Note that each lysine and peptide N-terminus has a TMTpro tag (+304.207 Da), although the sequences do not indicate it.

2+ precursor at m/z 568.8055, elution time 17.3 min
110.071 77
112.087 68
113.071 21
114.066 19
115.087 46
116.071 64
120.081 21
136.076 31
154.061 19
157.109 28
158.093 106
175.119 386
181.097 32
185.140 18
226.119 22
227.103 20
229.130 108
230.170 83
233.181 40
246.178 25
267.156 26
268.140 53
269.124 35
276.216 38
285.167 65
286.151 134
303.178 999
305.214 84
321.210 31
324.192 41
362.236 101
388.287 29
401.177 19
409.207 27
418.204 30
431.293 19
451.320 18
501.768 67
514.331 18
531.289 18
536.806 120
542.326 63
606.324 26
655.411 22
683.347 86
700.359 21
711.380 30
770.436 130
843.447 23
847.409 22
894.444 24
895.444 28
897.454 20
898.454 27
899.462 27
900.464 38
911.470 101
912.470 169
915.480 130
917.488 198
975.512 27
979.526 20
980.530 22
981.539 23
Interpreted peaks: y2 (303.18); y1 (175.12); y2-NH3 (286.15); b5-CH4SO (770.44); precursor-CH4SO²⁺ (536.81); y1-NH3 (158.09); b1 (362.24); whole tag (305.21); R-NH3 immonium (112.09); y2-H2O (285.17); b3-CH4SO (542.33); y6-CH4SO (711.38); y3 (418.20); y1-H2O (157.11); b3 (606.32); b4-CH4SO (655.41); a2 (431.29); y3-NH3 (401.18); y4 (531.29)
Match: GPM[+15.9949]LDQR
P(correct): 50%
Alternative assignments: GPM[+15.9949]IDQR (50%)
The I/L forms fit the peaks equally well.

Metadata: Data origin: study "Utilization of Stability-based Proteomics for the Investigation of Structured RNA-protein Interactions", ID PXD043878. Derived from Homo sapiens. Recorded for this sample: strain: LNCaP; material: nuclear lysate. The protein sample was treated with trypsin for digestion. Instrument used: Orbitrap Exploris 480. Fragmentation used: HCD.